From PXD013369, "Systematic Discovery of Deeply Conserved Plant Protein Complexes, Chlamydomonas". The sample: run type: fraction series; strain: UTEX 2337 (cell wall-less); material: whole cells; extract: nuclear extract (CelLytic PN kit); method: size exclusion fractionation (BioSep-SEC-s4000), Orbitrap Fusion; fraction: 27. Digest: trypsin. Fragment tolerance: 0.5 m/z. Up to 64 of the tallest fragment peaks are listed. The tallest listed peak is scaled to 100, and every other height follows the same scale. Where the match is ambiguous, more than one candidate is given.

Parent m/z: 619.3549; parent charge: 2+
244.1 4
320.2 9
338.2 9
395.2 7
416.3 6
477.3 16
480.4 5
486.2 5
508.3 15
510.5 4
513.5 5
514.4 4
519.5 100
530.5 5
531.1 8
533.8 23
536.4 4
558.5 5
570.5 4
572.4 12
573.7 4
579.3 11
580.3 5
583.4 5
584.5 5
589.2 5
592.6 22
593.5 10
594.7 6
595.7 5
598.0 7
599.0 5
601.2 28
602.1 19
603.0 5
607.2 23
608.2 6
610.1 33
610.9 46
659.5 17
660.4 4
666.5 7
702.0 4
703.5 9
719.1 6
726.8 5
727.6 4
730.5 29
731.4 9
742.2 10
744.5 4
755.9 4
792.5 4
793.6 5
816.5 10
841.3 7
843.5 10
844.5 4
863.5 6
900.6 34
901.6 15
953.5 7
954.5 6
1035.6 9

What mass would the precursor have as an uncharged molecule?
(m/z − 1.00728) × 2 = 1236.695 Da.

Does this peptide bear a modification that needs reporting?
None to report.

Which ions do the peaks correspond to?
416.3 -> y3, 572.4 -> y5, 659.5 -> y6, 730.5 -> y7, 843.5 -> y8, 900.6 -> y9, 519.5 -> y10++, 338.2 -> b3, 395.2 -> b4, 508.3 -> b5, 579.3 -> b6, 666.5 -> b7, 320.2 -> b3-H2O, 480.4 -> a5, 1035.6 -> a11, 610.1 -> precursor-H2O++, 580.3 -> b6 isotope, 660.4 -> y6 isotope, 731.4 -> y7 isotope, 844.5 -> y8 isotope, 901.6 -> y9 isotope

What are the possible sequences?
SLHGLASGVLQR (prob. 99%)